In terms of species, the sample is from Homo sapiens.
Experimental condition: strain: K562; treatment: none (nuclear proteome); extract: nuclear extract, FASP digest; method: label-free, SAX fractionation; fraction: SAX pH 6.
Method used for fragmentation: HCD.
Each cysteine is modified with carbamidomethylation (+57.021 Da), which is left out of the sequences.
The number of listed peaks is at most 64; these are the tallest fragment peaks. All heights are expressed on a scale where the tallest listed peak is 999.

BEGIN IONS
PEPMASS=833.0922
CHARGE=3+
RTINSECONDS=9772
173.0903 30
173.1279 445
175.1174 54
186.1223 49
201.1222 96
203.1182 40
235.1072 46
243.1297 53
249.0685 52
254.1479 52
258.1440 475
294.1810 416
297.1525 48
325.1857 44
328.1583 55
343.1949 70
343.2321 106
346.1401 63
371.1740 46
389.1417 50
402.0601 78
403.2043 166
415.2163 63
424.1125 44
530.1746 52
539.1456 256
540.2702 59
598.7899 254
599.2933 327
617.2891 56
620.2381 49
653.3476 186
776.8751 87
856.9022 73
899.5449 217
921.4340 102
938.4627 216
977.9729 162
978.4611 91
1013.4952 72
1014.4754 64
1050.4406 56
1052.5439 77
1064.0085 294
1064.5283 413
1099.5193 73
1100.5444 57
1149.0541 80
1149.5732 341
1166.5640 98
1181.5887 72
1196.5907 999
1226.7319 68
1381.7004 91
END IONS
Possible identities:
* SLGITAIEMAEGKPPYADIHPMR (confidence 0.99)
PTMs: none; Chemical formula: C110H177N29O33S2; Error: +1.7 ppm; Matched intensity: 56%; Bonds covered: 14 of 22; Species: Homo sapiens; Stretches of unproven order: S1-L2, M9-E11, G12-K13, P15-D18, P21-M22
Fragment assignments: internal-TA (173.0903); a2 (173.1279); y1 (175.1174); internal-GK (186.1223); b2 (201.1222); internal-YA (235.1072); internal-IE (243.1297); b3 (258.1440); internal-GITA (343.1949); y3 (403.2043); internal-TAIE (415.2163); y4 (540.2702); y10 2+ (598.7899); y10 2+ 13C (599.2933); y5 (653.3476); y15 2+ (856.9022); y16 2+ (921.4340); y17 2+ (977.9729); y18 2+ (1013.4952); y19 2+ (1064.0085); y9 (1099.5193); y21 2+ (1149.0541); y10 (1196.5907); y12 (1381.7004)